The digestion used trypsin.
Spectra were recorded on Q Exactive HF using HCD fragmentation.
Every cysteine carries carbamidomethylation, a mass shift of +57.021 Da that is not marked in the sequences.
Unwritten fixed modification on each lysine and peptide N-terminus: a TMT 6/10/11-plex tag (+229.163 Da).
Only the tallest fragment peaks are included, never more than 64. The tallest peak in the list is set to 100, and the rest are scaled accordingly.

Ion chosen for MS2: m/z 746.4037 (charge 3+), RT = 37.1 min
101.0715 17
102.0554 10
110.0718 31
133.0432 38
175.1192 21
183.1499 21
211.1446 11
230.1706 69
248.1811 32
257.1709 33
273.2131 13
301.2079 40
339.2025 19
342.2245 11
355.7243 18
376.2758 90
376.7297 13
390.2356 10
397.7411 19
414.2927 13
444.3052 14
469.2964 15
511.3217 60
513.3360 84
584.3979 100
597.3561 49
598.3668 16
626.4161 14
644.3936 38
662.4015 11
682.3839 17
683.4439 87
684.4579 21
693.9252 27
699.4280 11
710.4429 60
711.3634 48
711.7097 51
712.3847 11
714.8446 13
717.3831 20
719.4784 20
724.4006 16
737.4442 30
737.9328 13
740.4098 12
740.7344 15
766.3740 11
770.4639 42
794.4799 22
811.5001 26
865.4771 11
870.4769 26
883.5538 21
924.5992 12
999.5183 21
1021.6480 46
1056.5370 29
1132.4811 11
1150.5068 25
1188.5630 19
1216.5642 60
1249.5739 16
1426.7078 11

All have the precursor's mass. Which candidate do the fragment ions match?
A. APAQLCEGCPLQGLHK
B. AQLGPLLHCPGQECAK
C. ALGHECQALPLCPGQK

Answer: A
The matched b and y ions number 18 for A, 3 for B and 3 for C.

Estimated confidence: secure
Fragment annotation: [(376.2758, "y1"), (683.4439, "y4"), (513.3360, "y2"), (230.1706, "whole tag"), (511.3217, "y7²⁺"), (710.4429, "b5"), (1216.5642, "b9"), (597.3561, "b4"), (1021.6480, "y7"), (301.2079, "b1"), (133.0432, "immonium C(cam)"), (257.1709, "y2²⁺"), (110.0718, "immonium H"), (1056.5370, "b8"), (811.5001, "y5"), (870.4769, "b6"), (794.4799, "y5-NH3"), (999.5183, "b7"), (183.1499, "internal-PL-CO"), (397.7411, "y5-NH3²⁺"), (339.2025, "internal-PLQ"), (101.0715, "immonium Q"), (740.7344, "parent-NH3³⁺"), (469.2964, "b3"), (626.4161, "y3"), (273.2131, "a1"), (740.4098, "parent-H2O³⁺"), (342.2245, "y4²⁺"), (211.1446, "internal-PL"), (1426.7078, "b11"), (102.0554, "immonium E")]